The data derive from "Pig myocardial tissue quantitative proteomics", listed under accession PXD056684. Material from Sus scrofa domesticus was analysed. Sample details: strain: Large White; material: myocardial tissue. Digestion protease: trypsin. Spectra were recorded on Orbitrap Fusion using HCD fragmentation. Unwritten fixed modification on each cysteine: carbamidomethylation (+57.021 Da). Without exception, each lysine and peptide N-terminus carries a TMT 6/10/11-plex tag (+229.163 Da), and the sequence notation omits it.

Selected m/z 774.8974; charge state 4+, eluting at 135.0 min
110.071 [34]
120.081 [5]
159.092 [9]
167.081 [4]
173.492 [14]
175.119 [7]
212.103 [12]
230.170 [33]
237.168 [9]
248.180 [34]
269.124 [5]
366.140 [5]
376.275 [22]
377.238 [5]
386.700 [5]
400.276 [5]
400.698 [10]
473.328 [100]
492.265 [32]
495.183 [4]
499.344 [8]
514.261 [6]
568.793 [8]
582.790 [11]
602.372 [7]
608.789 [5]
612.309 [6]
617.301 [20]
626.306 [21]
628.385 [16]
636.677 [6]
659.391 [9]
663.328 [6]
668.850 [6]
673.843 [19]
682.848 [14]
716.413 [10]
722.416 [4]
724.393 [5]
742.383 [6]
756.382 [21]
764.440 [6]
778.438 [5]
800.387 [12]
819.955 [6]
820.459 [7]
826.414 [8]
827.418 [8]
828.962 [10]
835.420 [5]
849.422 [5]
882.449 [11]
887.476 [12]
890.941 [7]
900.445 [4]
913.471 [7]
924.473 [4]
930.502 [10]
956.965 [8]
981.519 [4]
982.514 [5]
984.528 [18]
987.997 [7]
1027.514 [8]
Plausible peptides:
#1 FN[Deamidated]GGGHINHSIFWTNLSPNGGGEPK: 99%
Formula: C134[13C]8H208N36[15N]2O40
Intensity explained: 66%
Bond coverage: 19 of 24
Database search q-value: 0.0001
Observed mass: 3095.560 Da
Peaks accounted for: 110.071 [imm(H)], 120.081 [imm(F)], 159.092 [imm(W)], 212.103 [internal-PN], 230.170 [intact tag], 237.168 [y2(2+)], 269.124 [internal-PNG], 376.275 [y1], 377.238 [b1], 400.698 [b6(2+)], 473.328 [y2], 492.265 [b2], 514.261 [b8(2+)], 582.790 [b9(2+)], 602.372 [y3], 617.301 [b10-H2O(2+)], 626.306 [b10(2+)], 659.391 [y4], 663.328 [b5], 673.843 [b11-H2O(2+)], 682.848 [b11(2+)], 716.413 [y5], 756.382 [b12(2+)], 800.387 [b6], 849.422 [b13(2+)], 887.476 [y7], 890.941 [b14-H2O(2+)], 913.471 [b7], 956.965 [b15(2+)], 984.528 [y8], 1027.514 [b8]